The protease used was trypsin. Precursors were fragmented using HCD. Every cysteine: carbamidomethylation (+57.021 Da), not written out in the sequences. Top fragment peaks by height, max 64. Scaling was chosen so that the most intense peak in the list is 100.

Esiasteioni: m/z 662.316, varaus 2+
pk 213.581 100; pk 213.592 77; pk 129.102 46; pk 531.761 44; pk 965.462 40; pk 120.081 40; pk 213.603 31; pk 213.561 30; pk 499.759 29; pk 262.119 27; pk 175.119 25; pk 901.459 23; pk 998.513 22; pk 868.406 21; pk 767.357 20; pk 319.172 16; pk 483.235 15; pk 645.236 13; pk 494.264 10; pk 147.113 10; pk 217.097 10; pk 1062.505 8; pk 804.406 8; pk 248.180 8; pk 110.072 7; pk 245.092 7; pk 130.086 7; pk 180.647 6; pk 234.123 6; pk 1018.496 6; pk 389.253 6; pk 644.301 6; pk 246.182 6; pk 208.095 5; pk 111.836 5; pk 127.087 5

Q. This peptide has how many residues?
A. Number of residues: 12.

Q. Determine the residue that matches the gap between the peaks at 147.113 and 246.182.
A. Between the peaks lies a gap of 99.069, matching valine (V), for which the residue mass is 99.068.

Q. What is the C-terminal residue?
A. That is lysine (K).

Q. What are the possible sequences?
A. FNPPTGTDTM(ox)VK [very strong]

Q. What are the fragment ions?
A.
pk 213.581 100 [unassigned]; pk 213.592 77 [unassigned]; pk 129.102 46 [y1-H2O+]; pk 531.761 44 [y10++]; pk 965.462 40 [y9+]; pk 120.081 40 [F immonium]; pk 213.603 31 [unassigned]; pk 213.561 30 [unassigned]; pk 499.759 29 [y10-CH4SO++]; pk 262.119 27 [b2+]; pk 175.119 25 [unassigned]; pk 901.459 23 [y9-CH4SO+]; pk 998.513 22 [y10-CH4SO+]; pk 868.406 21 [y8+]; pk 767.357 20 [y7+]; pk 319.172 16 [unassigned]; pk 483.235 15 [y9++]; pk 645.236 13 [unassigned]; pk 494.264 10 [y4+]; pk 147.113 10 [y1+]; pk 217.097 10 [unassigned]; pk 1062.505 8 [y10+]; pk 804.406 8 [y8-CH4SO+]; pk 248.180 8 [unassigned]; pk 110.072 7 [unassigned]; pk 245.092 7 [b2-NH3+]; pk 130.086 7 [y1-NH3+]; pk 180.647 6 [unassigned]; pk 234.123 6 [a2+]; pk 1018.496 6 [unassigned]; pk 389.253 6 [unassigned]; pk 644.301 6 [unassigned]; pk 246.182 6 [y2+]; pk 208.095 5 [unassigned]; pk 111.836 5 [unassigned]; pk 127.087 5 [unassigned]

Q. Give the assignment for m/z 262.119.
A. m/z 262.119 is assigned as b2+, that is, the first 2 residues (FN), charge 1+.

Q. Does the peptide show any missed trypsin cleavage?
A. Zero missed sites.